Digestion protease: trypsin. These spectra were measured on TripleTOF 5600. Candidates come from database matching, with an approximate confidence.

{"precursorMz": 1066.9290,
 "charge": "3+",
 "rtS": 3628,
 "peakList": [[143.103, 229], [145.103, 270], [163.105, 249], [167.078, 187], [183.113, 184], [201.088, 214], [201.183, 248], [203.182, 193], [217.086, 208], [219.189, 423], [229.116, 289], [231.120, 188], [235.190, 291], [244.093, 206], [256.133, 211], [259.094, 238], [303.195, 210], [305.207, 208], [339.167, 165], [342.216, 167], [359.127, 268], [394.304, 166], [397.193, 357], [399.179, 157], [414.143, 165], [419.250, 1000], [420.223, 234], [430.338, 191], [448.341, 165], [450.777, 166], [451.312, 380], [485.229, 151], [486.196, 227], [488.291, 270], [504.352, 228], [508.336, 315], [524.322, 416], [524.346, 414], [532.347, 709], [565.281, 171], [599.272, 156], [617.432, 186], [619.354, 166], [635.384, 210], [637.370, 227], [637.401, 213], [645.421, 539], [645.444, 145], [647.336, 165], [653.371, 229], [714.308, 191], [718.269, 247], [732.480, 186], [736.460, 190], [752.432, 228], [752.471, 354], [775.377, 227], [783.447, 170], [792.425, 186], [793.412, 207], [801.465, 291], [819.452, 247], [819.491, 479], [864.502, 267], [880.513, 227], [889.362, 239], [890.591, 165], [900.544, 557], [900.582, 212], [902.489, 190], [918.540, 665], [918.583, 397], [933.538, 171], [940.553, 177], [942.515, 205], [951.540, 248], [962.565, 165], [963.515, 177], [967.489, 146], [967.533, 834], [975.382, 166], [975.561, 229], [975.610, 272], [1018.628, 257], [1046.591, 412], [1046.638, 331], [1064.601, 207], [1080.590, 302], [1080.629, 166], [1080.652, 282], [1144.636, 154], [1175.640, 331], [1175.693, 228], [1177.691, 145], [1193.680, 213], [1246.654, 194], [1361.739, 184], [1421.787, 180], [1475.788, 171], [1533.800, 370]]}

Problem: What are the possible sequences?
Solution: [iTRAQ8plex]-NILSSVGAEADDGM[Oxidation]IDLLLSQVEGK[iTRAQ8plex] (0.99)

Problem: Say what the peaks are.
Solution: 419.250: b1 | 532.347: b2 | 918.540: b6 | 900.544: b6-H2O | 645.421: b3 | 819.491: b5 | 1046.591: b8 | 451.312: y1 | 1533.800: b13 | 1175.640: b9 | 508.336: y2 | 801.465: b5-H2O | 864.502: y5 | 951.540: y6 | 975.561: b7 | 504.352: a2 | 637.370: y3 | 1064.601: y7 | 736.460: y4 | 617.432: a3 | 1361.739: b11 | 933.538: y6-H2O | 1177.691: y8

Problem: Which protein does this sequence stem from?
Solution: 60S acidic ribosomal protein (Ahy_A01g004004, A0A445EUK7), residues 25 to 49.

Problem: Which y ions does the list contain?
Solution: y1, y2, y3, y4, y5, y6, y7 and y8.

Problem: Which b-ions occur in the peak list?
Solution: b1, b2, b3, b5, b6, b7, b8, b9, b11 and b13.